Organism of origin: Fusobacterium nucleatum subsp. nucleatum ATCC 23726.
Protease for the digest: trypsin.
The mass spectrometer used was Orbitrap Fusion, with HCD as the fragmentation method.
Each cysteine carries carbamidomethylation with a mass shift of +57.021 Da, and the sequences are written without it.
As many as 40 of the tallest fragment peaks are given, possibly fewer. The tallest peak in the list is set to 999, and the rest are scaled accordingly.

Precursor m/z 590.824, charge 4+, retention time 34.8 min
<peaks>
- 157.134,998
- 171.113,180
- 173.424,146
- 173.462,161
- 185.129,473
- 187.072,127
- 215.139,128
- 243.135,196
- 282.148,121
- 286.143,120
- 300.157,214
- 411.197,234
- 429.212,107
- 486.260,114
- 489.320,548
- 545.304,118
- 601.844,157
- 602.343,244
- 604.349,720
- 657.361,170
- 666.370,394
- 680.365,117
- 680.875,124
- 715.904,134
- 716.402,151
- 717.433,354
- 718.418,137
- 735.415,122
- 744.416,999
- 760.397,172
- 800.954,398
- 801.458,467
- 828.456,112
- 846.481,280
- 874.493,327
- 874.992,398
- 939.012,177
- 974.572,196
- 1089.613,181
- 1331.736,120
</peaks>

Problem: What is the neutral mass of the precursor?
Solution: With 1.00728 as the proton mass, (m/z − 1.00728) × 4 = 2359.267 Da.

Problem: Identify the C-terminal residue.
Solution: Lysine, written K.

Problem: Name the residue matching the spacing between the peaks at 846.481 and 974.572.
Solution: Taking the difference yields 128.091, in agreement with lysine (K), residue mass 128.095.

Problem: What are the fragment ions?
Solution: 489.320 [y4], 604.349 [y5], 717.433 [y6], 846.481 [y7], 974.572 [y8], 1089.613 [y9], 545.304 [y9(2+)], 601.844 [y10(2+)], 1331.736 [y11], 666.370 [y11(2+)], 715.904 [y12(2+)], 744.416 [y13(2+)], 800.954 [y14(2+)], 874.493 [y15(2+)], 939.012 [y16(2+)], 185.129 [b2], 760.397 [b7], 657.361 [y11-H2O(2+)], 735.415 [y13-H2O(2+)], 157.134 [a2], 171.113 [internal GL], 187.072 [internal EG], 215.139 [internal LE-CO], 243.135 [internal LE], 282.148 [internal LEG-H2O], 286.143 [internal GVE], 300.157 [internal LEG], 486.260 [internal ELDK], 716.402 [y12(2+) M+1], 801.458 [y14(2+) M+1], 874.992 [y15(2+) M+1]

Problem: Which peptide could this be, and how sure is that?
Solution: ALEGLEFLGVELDKEIN(+0.98)SVRK
How sure: 99%

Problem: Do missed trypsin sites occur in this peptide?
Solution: 2, namely after K14 and R20.

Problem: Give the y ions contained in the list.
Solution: y4, y5, y6, y7, y8, y9, y10, y11, y12, y13, y14, y15 and y16.

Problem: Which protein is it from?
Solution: Acetate kinase (ackA, Q8RED7), residues 343 to 363.

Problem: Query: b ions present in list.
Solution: b2 and b7.